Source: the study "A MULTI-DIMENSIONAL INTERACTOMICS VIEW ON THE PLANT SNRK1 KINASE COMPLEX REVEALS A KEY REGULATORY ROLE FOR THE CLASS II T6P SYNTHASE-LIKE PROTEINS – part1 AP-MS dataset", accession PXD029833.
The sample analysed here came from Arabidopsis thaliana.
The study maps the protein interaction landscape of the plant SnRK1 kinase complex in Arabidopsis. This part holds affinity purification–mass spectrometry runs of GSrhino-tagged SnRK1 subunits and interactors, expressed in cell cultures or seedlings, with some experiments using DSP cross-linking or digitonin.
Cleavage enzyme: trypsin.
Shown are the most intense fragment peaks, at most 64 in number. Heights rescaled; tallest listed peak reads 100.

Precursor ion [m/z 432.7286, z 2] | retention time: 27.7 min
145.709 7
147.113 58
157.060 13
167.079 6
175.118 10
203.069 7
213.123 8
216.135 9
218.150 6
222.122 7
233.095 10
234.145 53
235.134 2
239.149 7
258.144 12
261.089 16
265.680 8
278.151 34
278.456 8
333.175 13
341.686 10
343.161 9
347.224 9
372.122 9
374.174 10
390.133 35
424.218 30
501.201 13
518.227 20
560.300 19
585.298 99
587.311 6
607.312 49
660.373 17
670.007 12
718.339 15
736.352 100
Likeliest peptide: KEMEISK (prob. 98%)
Chemical formula: C36H65N9O13S
Calculated mass: 863.4423 Da
Error: +0.5 ppm
Share of listed intensity explained: 59%
Bond coverage: 5 of 6
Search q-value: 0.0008
Observed mass: 863.443 Da
Order not fixed by the main ion series: M3-E4
Assignments:
ion	m/z
y1	147.11
y2	234.15
y3	347.22
y5	607.31
y6	736.35
b2	258.14
b4	518.23
b6	718.34
y2-H2O	216.14
b4-NH3	501.20
precursor-NH3++	424.22
int EM-CO	233.10
int EM	261.09
int EME-H2O	372.12
int MEI	374.17
int EME	390.13